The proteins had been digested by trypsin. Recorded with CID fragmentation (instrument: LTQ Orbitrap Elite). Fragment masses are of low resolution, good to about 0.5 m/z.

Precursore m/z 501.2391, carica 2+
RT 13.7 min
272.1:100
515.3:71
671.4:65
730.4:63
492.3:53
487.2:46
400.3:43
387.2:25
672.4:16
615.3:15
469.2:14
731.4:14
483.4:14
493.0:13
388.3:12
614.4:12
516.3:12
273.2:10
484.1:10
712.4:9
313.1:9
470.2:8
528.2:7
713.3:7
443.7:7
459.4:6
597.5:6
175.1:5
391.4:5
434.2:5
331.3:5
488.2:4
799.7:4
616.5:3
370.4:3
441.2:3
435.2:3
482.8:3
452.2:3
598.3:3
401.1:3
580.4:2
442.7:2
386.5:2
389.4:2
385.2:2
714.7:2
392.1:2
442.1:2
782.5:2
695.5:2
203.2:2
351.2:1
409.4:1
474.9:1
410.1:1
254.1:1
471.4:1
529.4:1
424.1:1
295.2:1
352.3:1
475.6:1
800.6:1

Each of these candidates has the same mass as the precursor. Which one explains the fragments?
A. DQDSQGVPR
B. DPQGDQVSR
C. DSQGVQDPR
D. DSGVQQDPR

C. Counting the matched b and y ions gives 4 for A, 3 for B, 15 for C and 11 for D.

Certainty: confident, 99%
Assigned peaks:
272.1: y2
313.1: b3-18
331.3: b3
387.2: y3
400.3: y7^2
443.7: y8^2
469.2: b5-18
487.2: b5
488.2: b5 isotope
492.3: prec-18^2
515.3: y4
516.3: y4 isotope
614.4: y5
615.3: b6
616.5: b6 isotope
671.4: y6
672.4: y6 isotope
712.4: b7-18
730.4: b7
731.4: b7 isotope